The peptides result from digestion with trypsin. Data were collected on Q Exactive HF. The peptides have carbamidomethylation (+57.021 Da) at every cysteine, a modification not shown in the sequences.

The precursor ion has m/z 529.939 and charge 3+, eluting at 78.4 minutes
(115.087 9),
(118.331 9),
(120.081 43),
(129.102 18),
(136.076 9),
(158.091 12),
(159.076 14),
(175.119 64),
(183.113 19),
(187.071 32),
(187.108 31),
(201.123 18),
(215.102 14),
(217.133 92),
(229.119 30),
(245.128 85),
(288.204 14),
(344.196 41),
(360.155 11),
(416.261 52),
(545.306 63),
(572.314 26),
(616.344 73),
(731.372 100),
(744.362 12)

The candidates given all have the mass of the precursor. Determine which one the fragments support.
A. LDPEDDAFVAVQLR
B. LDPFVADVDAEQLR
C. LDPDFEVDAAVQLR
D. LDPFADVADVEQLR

Answer: B

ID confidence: almost certain
What each peak is: imm. F (120.081) | y_1-NH3 (158.091) | int(AD-CO) (159.076) | y_1 (175.119) | int(AD) (187.071) | int(DV-CO) (187.108) | a_2 (201.123) | int(DV) (215.102) | int(PF-CO) (217.133) | b_2 (229.119) | int(PF) (245.128) | y_2 (288.204) | int(PFV) (344.196) | int(DPF) (360.155) | y_3 (416.261) | y_4 (545.306) | b_5 (572.314) | y_5 (616.344) | y_6 (731.372)